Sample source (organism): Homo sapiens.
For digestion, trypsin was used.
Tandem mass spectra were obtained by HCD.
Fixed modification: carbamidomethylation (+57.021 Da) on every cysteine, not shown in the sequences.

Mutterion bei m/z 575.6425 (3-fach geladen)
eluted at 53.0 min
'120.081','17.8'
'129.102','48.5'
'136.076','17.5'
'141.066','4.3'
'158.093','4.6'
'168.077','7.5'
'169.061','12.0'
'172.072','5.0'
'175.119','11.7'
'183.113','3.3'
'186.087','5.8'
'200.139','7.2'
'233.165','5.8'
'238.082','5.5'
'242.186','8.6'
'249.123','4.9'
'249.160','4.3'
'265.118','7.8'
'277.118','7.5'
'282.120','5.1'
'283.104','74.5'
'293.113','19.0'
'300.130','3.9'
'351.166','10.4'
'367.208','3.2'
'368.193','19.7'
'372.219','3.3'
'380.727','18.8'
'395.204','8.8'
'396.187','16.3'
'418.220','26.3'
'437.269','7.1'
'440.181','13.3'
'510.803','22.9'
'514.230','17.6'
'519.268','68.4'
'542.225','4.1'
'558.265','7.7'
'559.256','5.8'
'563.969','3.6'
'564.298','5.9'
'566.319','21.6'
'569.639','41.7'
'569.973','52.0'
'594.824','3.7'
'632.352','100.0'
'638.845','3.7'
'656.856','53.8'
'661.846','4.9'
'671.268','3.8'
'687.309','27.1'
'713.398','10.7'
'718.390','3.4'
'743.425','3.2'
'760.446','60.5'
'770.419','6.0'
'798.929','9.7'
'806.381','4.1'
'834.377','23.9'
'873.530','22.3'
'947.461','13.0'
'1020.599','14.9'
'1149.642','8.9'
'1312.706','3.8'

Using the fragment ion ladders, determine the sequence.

The precursor ion at m/z 575.6425 carries charge 3+, so its neutral mass is 1723.906 Da.

y series, C-terminal end first, starting from the mass of water plus a proton (19.018):
y1 175.119: +156.101 = R
y3 418.220: +243.101 = a mass that would fit D + Q, or E + N, or G + W
y4 519.268: +101.048 = T
y5 632.352: +113.084 = L/I
y6 760.446: +128.094 = K
y7 873.530: +113.084 = L/I
y8 1020.599: +147.069 = F
y9 1149.642: +129.043 = E
y10 1312.706: +163.064 = Y
Between the last y ion and the whole peptide (MH+): 412.21 = a gap of unknown composition

Reading the b ions from the N-terminus, with a proton (1.007) as the start:
b2 186.087: +185.080 = a mass that would fit A + N, or G + Q
b3 300.130: +114.043 = N

b 300.130 plus y 1312.706 differs from the neutral mass plus two protons by 113.08 = L/I

Together the steps give [185.080]NLYEFLKLT[243.101]R, with each open stretch written as its mass. I and L are not distinguished.

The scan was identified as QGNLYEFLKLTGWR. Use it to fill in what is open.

185.080 = QG (calculated 185.080)
243.101 = GW (calculated 243.101)
Peptide mass: 1723.905 Da (calculated).

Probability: 0.99
Peak identities: {"imm F": 120.081, "imm Y": 136.076, "a2": 158.093, "b2-H2O": 168.077, "b2-NH3": 169.061, "int(GN)": 172.072, "y1": 175.119, "b2": 186.087, "int(LK)": 242.186, "int(EF-CO)": 249.123, "int(YE-CO)": 265.118, "int(EF)": 277.118, "b3-H2O": 282.120, "b3-NH3": 283.104, "int(YE)": 293.113, "b3": 300.130, "y6^2": 380.727, "b4-H2O": 395.204, "b4-NH3": 396.187, "y3": 418.220, "y7^2": 437.269, "int(YEF)": 440.181, "y8^2": 510.803, "y4": 519.268, "b5-H2O": 558.265, "b5-NH3": 559.256, "y9-H2O^2": 566.319, "precursor-H2O^3": 569.639, "precursor-H2O^3 13C": 569.973, "b10-H2O^2": 594.824, "y5": 632.352, "y10^2": 656.856, "b6-H2O": 687.309, "y11^2": 713.398, "y6-NH3": 743.425, "y6": 760.446, "y12^2": 770.419, "y13^2": 798.929, "b7-H2O": 834.377, "y7": 873.530, "b8-H2O": 947.461, "y8": 1020.599, "y9": 1149.642, "y10": 1312.706}